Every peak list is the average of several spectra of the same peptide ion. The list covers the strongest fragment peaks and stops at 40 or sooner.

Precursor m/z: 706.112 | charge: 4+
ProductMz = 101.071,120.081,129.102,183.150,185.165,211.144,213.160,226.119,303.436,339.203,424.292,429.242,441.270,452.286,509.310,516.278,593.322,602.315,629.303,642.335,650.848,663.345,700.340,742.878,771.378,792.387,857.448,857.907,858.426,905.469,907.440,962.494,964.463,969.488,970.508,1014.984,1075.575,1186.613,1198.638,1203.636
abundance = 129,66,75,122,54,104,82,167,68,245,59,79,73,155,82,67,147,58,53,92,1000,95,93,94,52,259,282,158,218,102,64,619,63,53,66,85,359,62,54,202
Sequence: AKHPLFVTNVDDTRLDDIAAW[Trp->Kynurenin]TYR - 0.90
Mods: oxidation to kynurenine on W21
Bond coverage: 9 of 23
Species: Escherichia coli
Stretches of unproven order: A1-V7, T13-D17, W21-R24
Fragment matches:
m/z 629.303: y4
m/z 700.340: y5
m/z 771.378: y6
m/z 742.878: y12^2+
m/z 857.907: y14^2+
m/z 907.440: y15^2+
m/z 964.463: y16^2+
m/z 1014.984: y17^2+
m/z 969.488: b17^2+
m/z 120.081: Imm-F

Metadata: The analysed material came from Escherichia coli. The peptide ions were fragmented by HCD.